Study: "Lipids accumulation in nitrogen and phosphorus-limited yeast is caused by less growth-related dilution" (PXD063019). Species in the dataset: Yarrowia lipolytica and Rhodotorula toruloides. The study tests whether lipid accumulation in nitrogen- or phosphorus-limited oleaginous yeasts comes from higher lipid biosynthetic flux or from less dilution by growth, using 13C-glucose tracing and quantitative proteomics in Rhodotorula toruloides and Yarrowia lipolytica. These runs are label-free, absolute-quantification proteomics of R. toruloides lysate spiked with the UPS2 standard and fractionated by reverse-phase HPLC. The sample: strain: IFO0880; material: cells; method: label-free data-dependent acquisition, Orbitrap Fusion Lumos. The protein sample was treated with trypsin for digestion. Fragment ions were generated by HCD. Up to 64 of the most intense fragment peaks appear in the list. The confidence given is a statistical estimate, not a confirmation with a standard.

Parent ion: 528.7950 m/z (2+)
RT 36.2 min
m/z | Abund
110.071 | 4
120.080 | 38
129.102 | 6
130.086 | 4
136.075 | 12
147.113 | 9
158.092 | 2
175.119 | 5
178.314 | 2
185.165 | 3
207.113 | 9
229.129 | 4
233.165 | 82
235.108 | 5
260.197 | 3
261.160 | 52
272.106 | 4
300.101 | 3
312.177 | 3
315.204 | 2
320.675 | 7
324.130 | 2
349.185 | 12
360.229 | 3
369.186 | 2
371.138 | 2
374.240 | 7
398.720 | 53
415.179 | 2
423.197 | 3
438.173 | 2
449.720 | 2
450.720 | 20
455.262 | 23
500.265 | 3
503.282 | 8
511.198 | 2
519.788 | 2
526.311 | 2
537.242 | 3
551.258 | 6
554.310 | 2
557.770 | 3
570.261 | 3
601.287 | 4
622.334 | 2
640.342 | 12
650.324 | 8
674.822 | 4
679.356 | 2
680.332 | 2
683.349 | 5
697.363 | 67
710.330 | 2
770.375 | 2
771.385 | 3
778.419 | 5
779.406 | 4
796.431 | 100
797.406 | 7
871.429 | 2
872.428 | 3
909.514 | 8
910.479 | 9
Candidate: FLVGHENLK
P(correct): 99%
Theoretical neutral mass: 1055.5764 Da; Bond coverage: 8 of 8; Precursor neutral mass: 1055.575 Da; Residues whose order the peaks leave open: none
Fragment annotation:
* 147.113 = y1 +K
* 260.197 = y2 +L
* 374.240 = y3 +N
* 503.282 = y4 +E
* 640.342 = y5 +H
* 320.675 = y5++
* 697.363 = y6 +G
* 349.185 = y6++
* 796.431 = y7 +V
* 398.720 = y7++
* 909.514 = y8 +L
* 455.262 = y8++
* 261.160 = b2 +FL
* 360.229 = b3 +V
* 554.310 = b5 +GH
* 683.349 = b6 +E
* 910.479 = b8 +NL
* 129.102 = y1-H2O
* 130.086 = y1-NH3
* 622.334 = y5-H2O
* 679.356 = y6-H2O
* 680.332 = y6-NH3
* 778.419 = y7-H2O
* 779.406 = y7-NH3
* 233.165 = a2
* 526.311 = a5
* 519.788 = prec-H2O++
* 324.130 = internal GHE
* 423.197 = internal VGHE
* 438.173 = internal GHEN
* 110.071 = imm(H)
* 120.080 = imm(F)